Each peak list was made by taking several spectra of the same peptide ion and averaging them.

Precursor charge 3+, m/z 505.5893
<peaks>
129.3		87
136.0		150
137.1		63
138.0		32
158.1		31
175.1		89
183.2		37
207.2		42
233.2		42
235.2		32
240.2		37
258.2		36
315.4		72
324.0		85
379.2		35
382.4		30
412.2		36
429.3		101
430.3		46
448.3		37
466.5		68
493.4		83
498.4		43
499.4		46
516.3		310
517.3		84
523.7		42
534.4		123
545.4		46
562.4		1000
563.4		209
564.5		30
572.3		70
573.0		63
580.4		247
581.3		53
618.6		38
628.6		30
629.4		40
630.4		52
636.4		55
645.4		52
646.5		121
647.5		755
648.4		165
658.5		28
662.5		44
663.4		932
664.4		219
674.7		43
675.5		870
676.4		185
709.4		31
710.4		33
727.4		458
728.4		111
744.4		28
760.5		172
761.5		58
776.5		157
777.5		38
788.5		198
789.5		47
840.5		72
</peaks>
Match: RFGSNIIFSNGM[Oxidation]R
Confidence: 99%
Mods: oxidation on M12; Chemical formula: C65H103N21O19S; Explained intensity: 47%; Cleavages seen: 8 of 12
Fragment assignments:
175.1	y1
379.2	y3
493.4	y4
580.4	y5
727.4	y6
840.5	y7
448.3	b4
562.4	b5
675.5	b6
788.5	b7
709.4	y6-H2O
710.4	y6-NH3
545.4	b5-NH3
658.5	b6-NH3
129.3	a1
534.4	y9++ or a5
563.4	b5 iso1
581.3	y5 iso1
676.4	b6 iso1
728.4	y6 iso1
789.5	b7 iso1

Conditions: The sample was taken from Zea mays. Precursor fragmentation: HCD. The fragment scans are low resolution (about ±0.5 m/z).